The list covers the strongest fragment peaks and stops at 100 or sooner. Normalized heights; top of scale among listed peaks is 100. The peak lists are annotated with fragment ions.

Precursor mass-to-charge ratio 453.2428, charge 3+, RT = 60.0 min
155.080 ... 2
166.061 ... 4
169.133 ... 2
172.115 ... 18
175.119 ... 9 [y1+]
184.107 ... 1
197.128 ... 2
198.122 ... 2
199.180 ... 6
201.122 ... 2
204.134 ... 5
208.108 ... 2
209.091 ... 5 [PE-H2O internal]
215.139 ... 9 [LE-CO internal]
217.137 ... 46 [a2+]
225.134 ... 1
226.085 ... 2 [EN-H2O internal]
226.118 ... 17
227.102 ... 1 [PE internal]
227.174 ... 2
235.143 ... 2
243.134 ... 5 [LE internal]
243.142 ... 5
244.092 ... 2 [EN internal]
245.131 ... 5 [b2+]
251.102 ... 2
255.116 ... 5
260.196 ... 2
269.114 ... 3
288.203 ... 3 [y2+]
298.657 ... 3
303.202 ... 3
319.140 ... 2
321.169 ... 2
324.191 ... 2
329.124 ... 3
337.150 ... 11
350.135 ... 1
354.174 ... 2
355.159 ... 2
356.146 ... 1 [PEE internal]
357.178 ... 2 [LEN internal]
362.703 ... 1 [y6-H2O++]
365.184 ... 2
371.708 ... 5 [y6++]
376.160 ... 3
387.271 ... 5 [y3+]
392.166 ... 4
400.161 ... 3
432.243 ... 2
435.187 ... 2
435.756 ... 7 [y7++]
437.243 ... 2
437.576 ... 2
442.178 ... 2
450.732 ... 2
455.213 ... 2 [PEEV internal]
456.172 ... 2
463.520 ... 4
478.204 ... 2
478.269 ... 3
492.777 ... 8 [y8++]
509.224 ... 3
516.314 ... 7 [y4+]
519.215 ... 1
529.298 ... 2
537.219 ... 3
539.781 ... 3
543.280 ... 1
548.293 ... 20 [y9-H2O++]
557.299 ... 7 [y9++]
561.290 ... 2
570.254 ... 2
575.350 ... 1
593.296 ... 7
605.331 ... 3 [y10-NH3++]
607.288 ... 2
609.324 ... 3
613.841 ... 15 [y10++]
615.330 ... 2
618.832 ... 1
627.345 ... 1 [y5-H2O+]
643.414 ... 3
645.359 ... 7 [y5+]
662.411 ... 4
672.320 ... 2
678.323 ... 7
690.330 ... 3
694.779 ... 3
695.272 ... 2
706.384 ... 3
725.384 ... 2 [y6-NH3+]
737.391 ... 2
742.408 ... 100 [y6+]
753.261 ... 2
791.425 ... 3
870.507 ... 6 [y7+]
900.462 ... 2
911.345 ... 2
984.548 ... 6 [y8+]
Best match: MLENKPEEVIR (prob. 0.99)
PTMs: none
Chemical formula: C58H100N16O19S
Measured neutral mass: 1356.707 Da
Termini: one end was not made by the enzyme

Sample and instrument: The analysed material came from Aquifex aeolicus. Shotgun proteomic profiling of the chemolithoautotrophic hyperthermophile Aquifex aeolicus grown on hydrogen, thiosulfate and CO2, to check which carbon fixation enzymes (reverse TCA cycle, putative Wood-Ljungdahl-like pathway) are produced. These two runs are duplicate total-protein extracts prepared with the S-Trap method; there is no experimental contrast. Conditions of this sample: strain: VF5; material: cells; medium: SME mineral medium with thiosulfate under H2/CO2; time: late exponential phase; extract: total protein extract (5% SDS), S-Trap digestion. The peptides result from digestion with trypsin. Which instrument and fragmentation? Q Exactive and HCD.